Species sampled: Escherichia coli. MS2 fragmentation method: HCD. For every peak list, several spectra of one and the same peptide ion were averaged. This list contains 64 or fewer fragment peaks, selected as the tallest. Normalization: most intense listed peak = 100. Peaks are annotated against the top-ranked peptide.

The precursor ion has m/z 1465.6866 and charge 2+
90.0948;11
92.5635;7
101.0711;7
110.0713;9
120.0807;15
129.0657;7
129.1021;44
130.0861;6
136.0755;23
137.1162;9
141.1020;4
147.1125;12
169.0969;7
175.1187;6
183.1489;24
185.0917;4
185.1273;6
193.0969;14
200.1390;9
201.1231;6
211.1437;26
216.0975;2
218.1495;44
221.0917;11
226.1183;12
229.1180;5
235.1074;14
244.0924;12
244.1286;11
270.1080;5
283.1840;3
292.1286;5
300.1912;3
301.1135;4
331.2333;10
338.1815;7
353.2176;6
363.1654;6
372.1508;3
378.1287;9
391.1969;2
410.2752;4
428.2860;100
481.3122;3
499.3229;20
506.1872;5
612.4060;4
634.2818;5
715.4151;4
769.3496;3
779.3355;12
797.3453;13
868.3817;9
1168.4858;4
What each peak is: 147.1125 y1, 218.1495 y2, 331.2333 y3, 428.2860 y4, 499.3229 y5, 612.4060 y6, 715.4151 y7, 129.0657 b2, 244.0924 b3, 506.1872 b5, 634.2818 b6, 797.3453 b7, 868.3817 b8, 1168.4858 b11, 129.1021 y1-H2O, 130.0861 y1-NH3, 200.1390 y2-H2O, 201.1231 y2-NH3, 410.2752 y4-H2O, 779.3355 b7-H2O, 101.0711 a2, 216.0975 a3, 769.3496 a7, 141.1020 AP-CO internal, 169.0969 AP internal, 183.1489 PL-CO internal, 185.1273 LA internal, 211.1437 PL internal, 229.1180 DI internal, 235.1074 YA internal, 244.1286 DK internal, 292.1286 YAG internal, 300.1912 IVS internal, 301.1135 GQD internal, 353.2176 APLA internal, 372.1508 AGQD internal, 378.1287 N[Deamidated]FD internal, 391.1969 FDK internal, 120.0807 F immonium, 136.0755 Y immonium
Best hit: GAN[Deamidated]FDKYAGQDIVSNASC[Carbamidomethyl]TTNCLAPLAK
Probability correct: 99%
Also possible: nothing close
From protein: Glyceraldehyde-3-phosphate dehydrogenase A (gapA, P0A9B2)
Residues whose order the peaks leave open: G1-A2, F4-D5, G9-D11, I12-N21